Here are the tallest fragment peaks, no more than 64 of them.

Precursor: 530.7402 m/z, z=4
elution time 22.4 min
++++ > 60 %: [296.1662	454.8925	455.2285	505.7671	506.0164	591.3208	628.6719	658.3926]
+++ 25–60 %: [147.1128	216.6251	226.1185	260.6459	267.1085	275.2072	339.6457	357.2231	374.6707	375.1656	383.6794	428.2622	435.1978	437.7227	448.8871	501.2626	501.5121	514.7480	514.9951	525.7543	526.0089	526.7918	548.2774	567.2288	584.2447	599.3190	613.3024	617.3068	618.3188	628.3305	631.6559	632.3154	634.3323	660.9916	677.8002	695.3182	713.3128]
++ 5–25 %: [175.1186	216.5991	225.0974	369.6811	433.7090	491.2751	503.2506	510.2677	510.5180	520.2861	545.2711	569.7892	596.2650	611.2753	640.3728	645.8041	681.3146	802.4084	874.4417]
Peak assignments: 147.1128 (y1 +K); 433.7090 (y8++); 677.8002 (y12++); 267.1085 (b2 +HE); 695.3182 (b6); 383.6794 (b7++ +A); 375.1656 (b10+++ +VEE); 713.3128 (b13++ +MNG); 503.2506 (y5-CH4SO); 802.4084 (y8-CH4SO); 645.8041 (y12-CH4SO++); 339.6457 (b6-NH3++); 374.6707 (b7-H2O++)
Peptide matches:
* HEDANKAVEEMNGKEM(ox)SGK (70%)
* HEDANKAVEEM(ox)NGKEMSGK (20%)
Protein match: Polyadenylate-binding protein (Pabpc4, Q6PHQ9)

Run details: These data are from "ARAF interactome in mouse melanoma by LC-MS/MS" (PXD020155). Sample species: Mus musculus. Protease used: trypsin. Instrument and fragmentation method: Q Exactive HF-X, HCD.